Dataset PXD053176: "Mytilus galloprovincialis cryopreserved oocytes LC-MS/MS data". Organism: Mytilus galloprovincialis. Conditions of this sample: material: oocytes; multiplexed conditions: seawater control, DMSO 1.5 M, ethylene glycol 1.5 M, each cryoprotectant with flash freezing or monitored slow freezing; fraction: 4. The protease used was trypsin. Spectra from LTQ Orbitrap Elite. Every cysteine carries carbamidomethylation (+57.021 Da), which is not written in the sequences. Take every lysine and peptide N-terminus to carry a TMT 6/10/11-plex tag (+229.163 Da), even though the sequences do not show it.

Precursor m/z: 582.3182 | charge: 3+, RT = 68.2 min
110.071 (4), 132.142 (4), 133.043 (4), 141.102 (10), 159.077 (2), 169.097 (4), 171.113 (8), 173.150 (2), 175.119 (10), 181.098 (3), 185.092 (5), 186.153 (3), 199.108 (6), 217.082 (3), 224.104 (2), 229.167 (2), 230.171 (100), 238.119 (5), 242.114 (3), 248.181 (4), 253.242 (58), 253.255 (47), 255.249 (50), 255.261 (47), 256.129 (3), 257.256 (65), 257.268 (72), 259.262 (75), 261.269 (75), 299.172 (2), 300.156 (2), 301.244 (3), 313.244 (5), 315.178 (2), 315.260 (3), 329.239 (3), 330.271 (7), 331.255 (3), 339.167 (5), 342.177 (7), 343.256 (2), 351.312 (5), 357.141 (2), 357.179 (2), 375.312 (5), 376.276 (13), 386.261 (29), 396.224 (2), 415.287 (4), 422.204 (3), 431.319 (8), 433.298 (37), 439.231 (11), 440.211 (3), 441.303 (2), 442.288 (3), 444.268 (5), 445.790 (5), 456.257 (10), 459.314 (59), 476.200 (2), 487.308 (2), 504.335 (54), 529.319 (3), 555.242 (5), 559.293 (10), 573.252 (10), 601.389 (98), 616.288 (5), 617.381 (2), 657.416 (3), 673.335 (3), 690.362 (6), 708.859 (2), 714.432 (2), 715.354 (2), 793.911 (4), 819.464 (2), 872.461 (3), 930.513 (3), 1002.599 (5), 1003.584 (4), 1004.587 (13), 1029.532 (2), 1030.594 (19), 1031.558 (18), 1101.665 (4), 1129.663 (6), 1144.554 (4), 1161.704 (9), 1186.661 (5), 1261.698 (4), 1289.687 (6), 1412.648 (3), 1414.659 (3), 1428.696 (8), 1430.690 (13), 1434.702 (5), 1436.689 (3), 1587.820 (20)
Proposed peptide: VDDNKVCPPSR, good
PTMs: only the fixed ones | Elemental formula: C68[13C]8H127N19[15N]2O23S | Calculated mass: 1743.9343 Da | Intensity explained: 17% | Backbone bonds with an ion: 8 of 10 | From protein: Complex I-49kD (MGAL_10B067506, A0A8B6F6I0) | Position in protein: 364-374 | Taxon: Mytilus galloprovincialis | Neutral mass: 1743.933 Da | Order taken from the database: P8-S10
Matched peaks: y1 +R 175.119, y4 +PPS 456.257, y5 +C 616.288, y6 +V 715.354, y8 +NK 1186.661, y8+++ 396.224, y10++ +DD 708.859, b1 +V 329.239, b2 +D 444.268, b3 +D 559.293, b4 +N 673.335, b5 +K 1030.594, b6 +V 1129.663, b7 +C 1289.687, y3-NH3 342.177, y4-NH3 439.231, a1 301.244, a5 1002.599, a6 1101.665, a7 1261.698, imm(C(cam)) 133.043, whole tag 230.171